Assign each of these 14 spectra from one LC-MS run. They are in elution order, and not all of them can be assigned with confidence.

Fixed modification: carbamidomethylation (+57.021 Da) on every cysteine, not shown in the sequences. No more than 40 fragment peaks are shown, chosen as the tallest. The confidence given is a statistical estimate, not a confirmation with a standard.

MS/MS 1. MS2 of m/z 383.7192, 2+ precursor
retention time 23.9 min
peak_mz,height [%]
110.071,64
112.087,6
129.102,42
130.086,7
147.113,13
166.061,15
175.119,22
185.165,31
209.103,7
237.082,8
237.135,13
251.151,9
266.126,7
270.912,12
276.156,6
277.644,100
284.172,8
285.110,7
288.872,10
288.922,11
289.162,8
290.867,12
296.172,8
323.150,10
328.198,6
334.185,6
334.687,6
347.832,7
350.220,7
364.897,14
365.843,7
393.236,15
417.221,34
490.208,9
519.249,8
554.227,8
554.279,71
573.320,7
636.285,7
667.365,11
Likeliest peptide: unknown

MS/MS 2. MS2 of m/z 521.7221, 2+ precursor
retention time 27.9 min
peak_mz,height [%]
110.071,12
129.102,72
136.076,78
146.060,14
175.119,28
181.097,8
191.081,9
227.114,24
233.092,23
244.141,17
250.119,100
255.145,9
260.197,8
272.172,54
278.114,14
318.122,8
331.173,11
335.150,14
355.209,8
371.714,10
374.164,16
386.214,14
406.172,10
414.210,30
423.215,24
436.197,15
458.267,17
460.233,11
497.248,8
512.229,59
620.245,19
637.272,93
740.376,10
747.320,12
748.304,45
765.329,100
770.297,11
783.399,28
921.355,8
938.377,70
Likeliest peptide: no peptide assigned

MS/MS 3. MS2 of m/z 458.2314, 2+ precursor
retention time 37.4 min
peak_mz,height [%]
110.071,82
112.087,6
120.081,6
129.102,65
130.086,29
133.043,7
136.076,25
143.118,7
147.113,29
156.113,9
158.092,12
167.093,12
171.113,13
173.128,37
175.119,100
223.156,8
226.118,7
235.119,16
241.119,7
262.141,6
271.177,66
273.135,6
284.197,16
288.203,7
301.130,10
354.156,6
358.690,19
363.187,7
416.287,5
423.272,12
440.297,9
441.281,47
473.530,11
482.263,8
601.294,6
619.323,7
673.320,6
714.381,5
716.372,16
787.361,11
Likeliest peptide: KNYFTDK 0.95
Mass error: -1.7 ppm
Ions assigned:
  120.08 F immonium
  129.10 y1-H2O
  130.09 y1-NH3
  136.08 Y immonium
  147.11 y1
  226.12 b2-NH3
  262.14 y2
  363.19 y3
  673.32 y5
  787.36 y6

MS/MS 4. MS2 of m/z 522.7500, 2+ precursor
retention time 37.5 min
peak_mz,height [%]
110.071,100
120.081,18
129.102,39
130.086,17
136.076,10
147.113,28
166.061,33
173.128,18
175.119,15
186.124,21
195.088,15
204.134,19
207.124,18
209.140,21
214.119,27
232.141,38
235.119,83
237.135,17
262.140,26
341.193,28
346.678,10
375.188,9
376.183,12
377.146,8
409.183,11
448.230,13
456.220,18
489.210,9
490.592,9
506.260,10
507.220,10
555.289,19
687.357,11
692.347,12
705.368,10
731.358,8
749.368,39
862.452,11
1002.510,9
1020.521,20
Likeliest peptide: no peptide assigned

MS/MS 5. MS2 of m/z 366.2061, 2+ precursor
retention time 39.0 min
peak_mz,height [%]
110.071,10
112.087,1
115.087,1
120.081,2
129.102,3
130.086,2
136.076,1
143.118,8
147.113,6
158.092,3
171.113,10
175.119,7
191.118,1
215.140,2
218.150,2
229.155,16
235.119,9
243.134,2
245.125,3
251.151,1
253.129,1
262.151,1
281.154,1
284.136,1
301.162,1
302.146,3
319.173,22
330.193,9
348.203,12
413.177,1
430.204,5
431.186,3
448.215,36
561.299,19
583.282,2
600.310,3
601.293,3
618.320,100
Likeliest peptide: IGIEGSR 0.98
Mass error: +0.4 ppm
Ions assigned:
  112.09 R-NH3 immonium
  143.12 a2
  158.09 y1-NH3
  171.11 b2
  175.12 y1
  215.14 int. IE-CO
  243.13 int. IE
  245.13 y2-NH3
  262.15 y2
  281.15 y5^2+
  301.16 y3-H2O
  302.15 y3-NH3
  319.17 y3
  430.20 y4-H2O
  431.19 y4-NH3
  448.22 y4
  561.30 y5
  600.31 y6-H2O
  601.29 y6-NH3
  618.32 y6

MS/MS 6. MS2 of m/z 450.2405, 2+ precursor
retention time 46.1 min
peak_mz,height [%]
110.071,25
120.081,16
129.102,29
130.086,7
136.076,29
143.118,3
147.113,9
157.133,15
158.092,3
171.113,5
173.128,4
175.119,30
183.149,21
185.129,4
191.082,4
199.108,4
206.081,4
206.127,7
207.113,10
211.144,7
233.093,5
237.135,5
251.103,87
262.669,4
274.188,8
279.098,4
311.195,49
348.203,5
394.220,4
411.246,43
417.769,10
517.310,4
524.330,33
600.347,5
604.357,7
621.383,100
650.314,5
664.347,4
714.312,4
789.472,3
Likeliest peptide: none found

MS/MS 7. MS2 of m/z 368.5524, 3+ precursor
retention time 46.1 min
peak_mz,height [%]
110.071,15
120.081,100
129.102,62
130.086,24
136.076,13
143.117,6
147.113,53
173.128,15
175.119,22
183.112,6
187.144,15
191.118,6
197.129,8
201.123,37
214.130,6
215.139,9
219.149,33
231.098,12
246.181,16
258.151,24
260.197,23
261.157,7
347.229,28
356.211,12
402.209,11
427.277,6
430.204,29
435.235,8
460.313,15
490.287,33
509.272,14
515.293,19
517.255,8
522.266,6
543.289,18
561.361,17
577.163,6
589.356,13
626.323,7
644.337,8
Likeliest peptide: GRESLTITVK 0.99
Mass error: +0.7 ppm
Ions assigned:
  129.10 y1-H2O
  130.09 y1-NH3
  147.11 y1
  214.13 b2
  246.18 y2
  347.23 y3
  402.21 a4
  430.20 b4
  460.31 y4
  515.29 a5
  543.29 b5
  561.36 y5
  626.32 b6-H2O
  644.34 b6

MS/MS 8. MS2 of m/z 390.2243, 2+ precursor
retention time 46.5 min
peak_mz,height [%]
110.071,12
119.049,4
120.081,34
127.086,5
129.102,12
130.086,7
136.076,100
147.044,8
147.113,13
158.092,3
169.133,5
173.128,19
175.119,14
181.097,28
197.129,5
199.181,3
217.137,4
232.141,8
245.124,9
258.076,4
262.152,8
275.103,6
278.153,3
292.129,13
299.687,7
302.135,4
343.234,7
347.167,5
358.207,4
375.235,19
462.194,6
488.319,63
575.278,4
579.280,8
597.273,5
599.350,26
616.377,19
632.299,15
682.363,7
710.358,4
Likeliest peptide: unassigned

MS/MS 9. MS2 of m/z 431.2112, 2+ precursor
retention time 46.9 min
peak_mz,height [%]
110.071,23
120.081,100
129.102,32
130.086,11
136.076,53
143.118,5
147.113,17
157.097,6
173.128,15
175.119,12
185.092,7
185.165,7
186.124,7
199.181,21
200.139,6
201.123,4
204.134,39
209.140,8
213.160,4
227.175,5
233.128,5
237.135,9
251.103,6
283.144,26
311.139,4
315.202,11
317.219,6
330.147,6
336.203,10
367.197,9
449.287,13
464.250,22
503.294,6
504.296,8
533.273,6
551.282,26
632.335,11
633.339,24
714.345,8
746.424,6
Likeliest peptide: FYSPYGK 0.98
Mass error: +1.2 ppm
Ions assigned:
  120.08 F immonium
  129.10 y1-H2O
  130.09 y1-NH3
  136.08 Y immonium
  147.11 y1
  157.10 int. SP-CO
  185.09 int. SP
  186.12 y2-H2O
  204.13 y2
  251.10 int. YS
  283.14 a2
  311.14 b2
  367.20 y3
  464.25 y4
  533.27 y5-H2O
  551.28 y5
  714.35 y6

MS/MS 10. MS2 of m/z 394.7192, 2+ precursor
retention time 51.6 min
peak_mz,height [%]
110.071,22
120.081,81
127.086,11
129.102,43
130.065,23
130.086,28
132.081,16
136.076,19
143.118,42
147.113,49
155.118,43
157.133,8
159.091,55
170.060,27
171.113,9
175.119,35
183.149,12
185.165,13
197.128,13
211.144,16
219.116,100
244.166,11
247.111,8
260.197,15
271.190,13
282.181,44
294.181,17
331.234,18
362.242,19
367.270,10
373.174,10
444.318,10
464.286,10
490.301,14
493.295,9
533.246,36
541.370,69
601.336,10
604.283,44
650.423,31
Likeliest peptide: AGDVLWK 0.25
Ions assigned:
  129.10 y1-H2O
  130.09 y1-NH3
  147.11 y1
  159.09 W immonium

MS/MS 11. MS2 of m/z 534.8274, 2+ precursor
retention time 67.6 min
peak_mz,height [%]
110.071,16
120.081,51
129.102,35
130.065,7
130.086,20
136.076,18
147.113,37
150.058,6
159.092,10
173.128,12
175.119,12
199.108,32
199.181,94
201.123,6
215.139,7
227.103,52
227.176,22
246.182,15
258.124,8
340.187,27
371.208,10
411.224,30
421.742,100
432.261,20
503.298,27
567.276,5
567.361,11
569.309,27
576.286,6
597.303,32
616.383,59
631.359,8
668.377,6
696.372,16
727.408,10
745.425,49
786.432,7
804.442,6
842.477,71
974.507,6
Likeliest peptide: LLPEIAWVK 0.99
Mass error: +2.2 ppm
Ions assigned:
  129.10 y1-H2O
  130.09 y1-NH3
  147.11 y1
  159.09 W immonium
  199.11 int. PE-CO
  199.18 a2
  227.10 int. PE
  227.18 b2
  246.18 y2
  258.12 int. AW
  340.19 int. LPE
  371.21 int. IAW
  411.22 int. PEIA
  421.74 y7^2+
  432.26 y3
  503.30 y4
  597.30 int. PEIAW
  616.38 y5
  696.37 int. PEIAWV
  727.41 y6-H2O
  745.43 y6
  842.48 y7

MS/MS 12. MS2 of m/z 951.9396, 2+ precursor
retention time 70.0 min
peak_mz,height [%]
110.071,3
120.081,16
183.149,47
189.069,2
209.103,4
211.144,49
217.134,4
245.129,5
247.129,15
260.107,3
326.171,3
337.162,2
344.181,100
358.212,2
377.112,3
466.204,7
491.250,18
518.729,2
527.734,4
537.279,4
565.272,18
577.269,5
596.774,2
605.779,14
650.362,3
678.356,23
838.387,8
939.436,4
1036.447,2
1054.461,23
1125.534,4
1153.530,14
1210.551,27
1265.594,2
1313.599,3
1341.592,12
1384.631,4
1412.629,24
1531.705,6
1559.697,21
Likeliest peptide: no reliable match

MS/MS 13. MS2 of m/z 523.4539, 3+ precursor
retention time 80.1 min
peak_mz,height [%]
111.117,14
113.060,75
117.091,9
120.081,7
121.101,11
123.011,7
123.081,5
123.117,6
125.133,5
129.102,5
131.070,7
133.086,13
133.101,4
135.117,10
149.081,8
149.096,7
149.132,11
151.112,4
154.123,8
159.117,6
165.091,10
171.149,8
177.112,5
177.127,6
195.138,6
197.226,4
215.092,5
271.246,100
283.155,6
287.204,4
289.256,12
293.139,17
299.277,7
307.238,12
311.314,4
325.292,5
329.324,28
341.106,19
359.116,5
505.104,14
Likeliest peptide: unidentified

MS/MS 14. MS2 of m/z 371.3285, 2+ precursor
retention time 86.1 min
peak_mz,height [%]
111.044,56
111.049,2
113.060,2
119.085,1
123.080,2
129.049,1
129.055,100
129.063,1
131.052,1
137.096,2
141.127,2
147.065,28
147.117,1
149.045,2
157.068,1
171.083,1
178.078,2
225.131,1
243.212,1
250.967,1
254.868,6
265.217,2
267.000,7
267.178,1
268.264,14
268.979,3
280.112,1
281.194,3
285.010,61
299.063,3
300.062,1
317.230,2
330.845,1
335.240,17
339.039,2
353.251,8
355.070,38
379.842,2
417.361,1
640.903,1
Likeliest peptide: unassigned

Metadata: Digestion protease: trypsin. Setup: Orbitrap Exploris 480, HCD.